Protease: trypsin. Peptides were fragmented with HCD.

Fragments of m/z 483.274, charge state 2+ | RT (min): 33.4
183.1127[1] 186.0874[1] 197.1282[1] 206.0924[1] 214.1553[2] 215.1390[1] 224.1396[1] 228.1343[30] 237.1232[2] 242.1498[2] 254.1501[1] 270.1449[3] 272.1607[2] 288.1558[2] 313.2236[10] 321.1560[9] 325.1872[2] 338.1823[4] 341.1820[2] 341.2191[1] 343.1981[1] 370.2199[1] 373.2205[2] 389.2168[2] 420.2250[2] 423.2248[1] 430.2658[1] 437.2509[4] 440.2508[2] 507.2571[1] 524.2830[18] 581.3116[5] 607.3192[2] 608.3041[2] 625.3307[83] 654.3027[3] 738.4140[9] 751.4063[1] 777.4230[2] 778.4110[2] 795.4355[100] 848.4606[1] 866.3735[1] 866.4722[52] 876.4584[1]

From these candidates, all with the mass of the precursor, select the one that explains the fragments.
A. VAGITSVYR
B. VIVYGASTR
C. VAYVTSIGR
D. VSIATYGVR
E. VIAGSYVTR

Option A: VAGITSVYR. Totals of matched b and y ions: 9 for A, 1 for B, 2 for C, 1 for D and 3 for E.

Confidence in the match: very strong, 99%
Annotation:
| m/z | ion |
|---|---|
| 338.18 | y2 |
| 437.25 | y3 |
| 524.28 | y4 |
| 625.33 | y5 |
| 738.41 | y6 |
| 795.44 | y7 |
| 866.47 | y8 |
| 228.13 | b3 |
| 341.22 | b4 |
| 321.16 | y2-NH3 |
| 420.23 | y3-NH3 |
| 507.26 | y4-NH3 |
| 607.32 | y5-H2O |
| 608.30 | y5-NH3 |
| 777.42 | y7-H2O |
| 778.41 | y7-NH3 |
| 389.22 | y7-H2O 2+ |
| 848.46 | y8-H2O |
| 313.22 | a4 |
| 197.13 | int. IT-H2O |
| 215.14 | int. IT |
| 242.15 | int. AGI |
| 254.15 | int. GIT-H2O |
| 270.14 | int. TSV-H2O |
| 272.16 | int. GIT |
| 288.16 | int. TSV |
| 343.20 | int. AGIT |